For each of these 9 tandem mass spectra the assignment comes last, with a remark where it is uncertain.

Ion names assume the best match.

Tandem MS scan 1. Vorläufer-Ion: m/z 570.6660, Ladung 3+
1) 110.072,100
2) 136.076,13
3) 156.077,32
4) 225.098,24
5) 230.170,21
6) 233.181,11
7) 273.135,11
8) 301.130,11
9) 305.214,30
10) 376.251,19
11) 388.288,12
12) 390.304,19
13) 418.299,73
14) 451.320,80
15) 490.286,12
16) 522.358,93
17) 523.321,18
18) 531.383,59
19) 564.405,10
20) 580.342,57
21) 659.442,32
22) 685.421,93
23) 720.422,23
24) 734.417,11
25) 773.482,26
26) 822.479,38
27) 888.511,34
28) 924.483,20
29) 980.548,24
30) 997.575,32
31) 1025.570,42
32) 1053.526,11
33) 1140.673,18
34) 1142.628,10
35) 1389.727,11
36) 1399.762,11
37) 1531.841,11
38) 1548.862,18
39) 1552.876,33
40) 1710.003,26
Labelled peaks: none made
Peptide call: no confident match

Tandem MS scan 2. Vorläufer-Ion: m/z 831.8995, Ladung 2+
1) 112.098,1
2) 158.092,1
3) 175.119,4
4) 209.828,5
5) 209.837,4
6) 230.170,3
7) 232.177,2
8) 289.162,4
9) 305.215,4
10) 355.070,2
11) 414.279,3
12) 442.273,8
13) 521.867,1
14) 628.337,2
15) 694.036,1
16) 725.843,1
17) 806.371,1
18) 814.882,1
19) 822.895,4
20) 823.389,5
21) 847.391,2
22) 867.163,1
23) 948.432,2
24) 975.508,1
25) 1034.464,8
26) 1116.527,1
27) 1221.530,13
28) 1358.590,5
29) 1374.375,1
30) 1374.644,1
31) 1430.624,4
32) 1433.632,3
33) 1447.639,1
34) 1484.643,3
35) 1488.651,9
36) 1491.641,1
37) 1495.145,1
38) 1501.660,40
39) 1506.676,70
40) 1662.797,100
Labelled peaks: none made
Peptide call: unknown

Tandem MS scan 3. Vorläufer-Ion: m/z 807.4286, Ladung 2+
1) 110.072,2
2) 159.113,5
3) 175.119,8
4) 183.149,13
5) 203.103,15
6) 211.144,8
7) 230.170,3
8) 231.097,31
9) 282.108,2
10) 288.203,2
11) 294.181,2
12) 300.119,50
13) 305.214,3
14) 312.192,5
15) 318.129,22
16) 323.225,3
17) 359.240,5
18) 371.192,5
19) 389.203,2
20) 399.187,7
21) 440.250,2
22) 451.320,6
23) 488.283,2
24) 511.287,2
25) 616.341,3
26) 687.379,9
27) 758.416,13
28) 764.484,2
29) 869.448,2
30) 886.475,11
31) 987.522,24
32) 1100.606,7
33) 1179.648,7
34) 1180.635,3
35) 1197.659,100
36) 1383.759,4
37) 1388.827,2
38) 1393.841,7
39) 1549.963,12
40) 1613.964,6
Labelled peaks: none made
Peptide call: not identified

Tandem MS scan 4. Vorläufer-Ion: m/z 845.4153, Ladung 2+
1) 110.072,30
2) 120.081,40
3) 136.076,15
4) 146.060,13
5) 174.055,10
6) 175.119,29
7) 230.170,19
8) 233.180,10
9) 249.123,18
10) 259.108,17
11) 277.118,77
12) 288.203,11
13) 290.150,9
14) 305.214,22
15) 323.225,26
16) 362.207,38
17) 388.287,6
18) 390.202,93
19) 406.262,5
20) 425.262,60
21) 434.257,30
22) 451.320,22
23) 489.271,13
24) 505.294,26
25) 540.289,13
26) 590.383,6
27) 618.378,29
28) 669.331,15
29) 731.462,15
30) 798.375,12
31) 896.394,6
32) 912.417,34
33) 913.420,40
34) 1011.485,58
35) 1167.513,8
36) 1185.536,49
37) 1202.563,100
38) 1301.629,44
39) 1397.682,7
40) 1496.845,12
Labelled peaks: none made
Peptide call: no confident match

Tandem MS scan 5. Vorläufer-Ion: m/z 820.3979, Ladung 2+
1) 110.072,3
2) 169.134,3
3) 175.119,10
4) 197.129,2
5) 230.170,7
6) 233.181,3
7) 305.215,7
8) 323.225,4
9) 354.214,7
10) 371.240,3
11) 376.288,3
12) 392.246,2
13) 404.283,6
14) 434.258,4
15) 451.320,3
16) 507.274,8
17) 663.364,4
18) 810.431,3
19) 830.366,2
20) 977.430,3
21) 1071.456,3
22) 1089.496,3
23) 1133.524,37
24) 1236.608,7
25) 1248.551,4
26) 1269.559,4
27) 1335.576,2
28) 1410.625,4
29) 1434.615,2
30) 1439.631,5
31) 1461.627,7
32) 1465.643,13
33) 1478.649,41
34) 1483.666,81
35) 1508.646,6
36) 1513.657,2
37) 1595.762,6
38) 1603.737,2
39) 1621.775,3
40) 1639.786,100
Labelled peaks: none made
Peptide call: unidentified

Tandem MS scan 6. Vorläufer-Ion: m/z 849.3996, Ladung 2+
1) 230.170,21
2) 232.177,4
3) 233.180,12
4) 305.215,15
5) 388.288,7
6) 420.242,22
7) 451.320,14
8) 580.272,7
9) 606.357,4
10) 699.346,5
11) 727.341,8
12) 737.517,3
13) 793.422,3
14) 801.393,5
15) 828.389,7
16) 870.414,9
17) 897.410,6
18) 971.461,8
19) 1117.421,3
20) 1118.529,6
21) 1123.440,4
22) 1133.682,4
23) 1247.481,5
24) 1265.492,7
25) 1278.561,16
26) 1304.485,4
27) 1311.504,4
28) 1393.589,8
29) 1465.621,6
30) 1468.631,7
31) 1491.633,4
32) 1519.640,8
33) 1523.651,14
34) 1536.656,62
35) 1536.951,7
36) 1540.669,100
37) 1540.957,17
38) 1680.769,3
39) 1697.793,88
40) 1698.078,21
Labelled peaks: none made
Peptide call: not identified

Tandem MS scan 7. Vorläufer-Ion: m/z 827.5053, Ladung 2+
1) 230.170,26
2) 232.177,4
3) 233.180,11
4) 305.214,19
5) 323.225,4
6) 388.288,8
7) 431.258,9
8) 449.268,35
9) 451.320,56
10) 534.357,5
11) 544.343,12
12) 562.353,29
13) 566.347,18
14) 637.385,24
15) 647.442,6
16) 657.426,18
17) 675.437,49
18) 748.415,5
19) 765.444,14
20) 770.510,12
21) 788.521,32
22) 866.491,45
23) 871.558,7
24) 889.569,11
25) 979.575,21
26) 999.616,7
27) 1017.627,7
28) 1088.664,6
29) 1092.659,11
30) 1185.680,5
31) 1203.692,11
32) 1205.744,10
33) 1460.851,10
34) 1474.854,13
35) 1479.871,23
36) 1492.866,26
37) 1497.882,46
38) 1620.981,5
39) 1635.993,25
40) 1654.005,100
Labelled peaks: {"y1": 451.320, "y6": 979.575, "y7": 1092.659, "y8": 1205.744, "b2": 449.268, "b3": 562.353, "b4": 675.437, "b9": 1203.692, "b2-18": 431.258, "b3-18": 544.343, "b4-18": 657.426, "b9-18": 1185.680, "a3": 534.357, "a4": 647.442, "precursor": 1654.005, "tag ion": 305.214}
Peptide call: [+304.2071]-SGLLEQLSAK[+304.2071]
Match probability: 0.40

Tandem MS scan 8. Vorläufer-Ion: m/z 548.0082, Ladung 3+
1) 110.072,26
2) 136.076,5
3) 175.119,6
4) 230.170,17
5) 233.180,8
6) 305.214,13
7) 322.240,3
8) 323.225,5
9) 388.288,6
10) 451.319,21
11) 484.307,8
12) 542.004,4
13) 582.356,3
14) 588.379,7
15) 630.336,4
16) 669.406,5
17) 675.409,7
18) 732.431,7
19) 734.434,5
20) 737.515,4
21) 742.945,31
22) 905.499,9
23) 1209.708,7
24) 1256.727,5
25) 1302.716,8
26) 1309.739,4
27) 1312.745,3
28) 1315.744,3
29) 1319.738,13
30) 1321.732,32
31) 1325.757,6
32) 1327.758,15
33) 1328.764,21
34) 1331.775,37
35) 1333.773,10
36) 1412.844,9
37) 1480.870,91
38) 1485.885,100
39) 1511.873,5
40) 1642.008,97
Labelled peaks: none made
Peptide call: no peptide assigned

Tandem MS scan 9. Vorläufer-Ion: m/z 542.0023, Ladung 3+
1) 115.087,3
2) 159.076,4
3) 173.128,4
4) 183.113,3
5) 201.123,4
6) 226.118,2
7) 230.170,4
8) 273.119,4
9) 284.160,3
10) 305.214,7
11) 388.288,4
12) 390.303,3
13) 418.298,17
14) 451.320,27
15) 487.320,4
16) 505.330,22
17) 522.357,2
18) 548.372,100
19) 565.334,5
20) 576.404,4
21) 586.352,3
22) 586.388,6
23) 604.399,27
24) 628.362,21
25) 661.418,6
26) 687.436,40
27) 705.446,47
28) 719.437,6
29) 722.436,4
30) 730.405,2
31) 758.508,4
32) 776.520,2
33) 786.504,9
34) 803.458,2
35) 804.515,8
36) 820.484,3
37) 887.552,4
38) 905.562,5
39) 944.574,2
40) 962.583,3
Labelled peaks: none made
Peptide call: no peptide assigned

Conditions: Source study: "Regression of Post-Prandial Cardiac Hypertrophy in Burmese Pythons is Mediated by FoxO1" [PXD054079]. Sample: Python bivittatus. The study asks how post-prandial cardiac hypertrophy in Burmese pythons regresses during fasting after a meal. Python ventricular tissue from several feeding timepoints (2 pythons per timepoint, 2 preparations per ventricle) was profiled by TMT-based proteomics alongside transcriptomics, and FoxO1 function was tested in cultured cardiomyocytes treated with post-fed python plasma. Cleaved with trypsin. Instrument of acquisition: Q Exactive HF-X. Fragment m/z values are singly charged equivalents where a charge could be assigned, and as recorded otherwise.